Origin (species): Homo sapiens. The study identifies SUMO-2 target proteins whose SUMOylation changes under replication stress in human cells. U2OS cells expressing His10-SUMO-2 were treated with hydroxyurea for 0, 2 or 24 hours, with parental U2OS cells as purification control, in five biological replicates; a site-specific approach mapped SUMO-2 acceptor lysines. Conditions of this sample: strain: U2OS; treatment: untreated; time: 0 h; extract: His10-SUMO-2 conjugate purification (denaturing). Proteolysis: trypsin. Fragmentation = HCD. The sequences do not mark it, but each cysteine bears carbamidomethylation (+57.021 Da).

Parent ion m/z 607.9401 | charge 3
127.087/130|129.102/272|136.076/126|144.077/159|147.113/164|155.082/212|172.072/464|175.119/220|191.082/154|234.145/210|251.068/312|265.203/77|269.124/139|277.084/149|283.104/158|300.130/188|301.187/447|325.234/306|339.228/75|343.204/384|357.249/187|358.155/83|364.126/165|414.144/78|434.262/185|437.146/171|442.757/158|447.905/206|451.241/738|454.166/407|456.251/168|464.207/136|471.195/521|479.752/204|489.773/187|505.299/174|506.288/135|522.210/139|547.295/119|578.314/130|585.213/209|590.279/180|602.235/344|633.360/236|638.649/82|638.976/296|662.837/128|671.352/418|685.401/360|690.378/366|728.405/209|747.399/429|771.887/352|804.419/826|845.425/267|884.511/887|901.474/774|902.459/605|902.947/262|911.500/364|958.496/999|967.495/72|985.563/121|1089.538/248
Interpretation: (carb)-QQGGGMMMGPGGGGAASLSK, confident
Modified residues: carbamylation on the N-terminus | Calculated monoisotopic mass: 1820.7968 Da | Explained intensity: 50% | Species: Homo sapiens | Precursor neutral mass: 1820.798 Da | Order not shown by the fragments: G14-A15, S17-L18
Interpreted peaks:
958.496,y12
804.419,y10
901.474,y11
451.241,y11(2+)
471.195,b5
172.072,b1
747.399,y9
454.166,b5-NH3
690.378,y8
602.235,b6
129.102,y1-H2O
1089.538,y13
633.360,y7
155.082,int(GP)
234.145,y2
585.213,b6-NH3
479.752,y12(2+)
300.130,b2
434.262,y4
505.299,y5
147.113,y1
144.077,a1
283.104,b2-NH3
269.124,int(GPGG)
127.087,int(GP-CO)